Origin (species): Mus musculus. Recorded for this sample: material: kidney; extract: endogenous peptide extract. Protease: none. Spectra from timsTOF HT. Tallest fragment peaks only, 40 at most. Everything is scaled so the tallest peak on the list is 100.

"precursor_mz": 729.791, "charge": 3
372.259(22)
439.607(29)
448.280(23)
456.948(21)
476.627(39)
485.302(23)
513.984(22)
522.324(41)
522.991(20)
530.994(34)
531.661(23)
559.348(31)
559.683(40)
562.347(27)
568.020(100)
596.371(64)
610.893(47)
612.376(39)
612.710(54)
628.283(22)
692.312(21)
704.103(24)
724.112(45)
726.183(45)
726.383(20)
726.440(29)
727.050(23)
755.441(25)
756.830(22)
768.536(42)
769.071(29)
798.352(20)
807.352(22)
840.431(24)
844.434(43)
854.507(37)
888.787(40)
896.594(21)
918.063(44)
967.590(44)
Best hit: KVTIAQGGVLPNIQAVLLPKK
Match confidence: 90%
Alternatives: none close
Monoisotopic mass: 2186.3515 Da | Intensity explained: 21% | Bonds covered: 6 of 20 | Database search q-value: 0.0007 | Neutral mass: 2186.351 Da | Stretches of unproven order: K1-G8, P11-I13, A15-L18, P19-K21
Ions assigned:
mz,ion
372.259,y3
610.893,y11(2+)
724.112,p-17(3+)
755.441,b8
768.536,y7
854.507,b9
896.594,y8
967.590,b10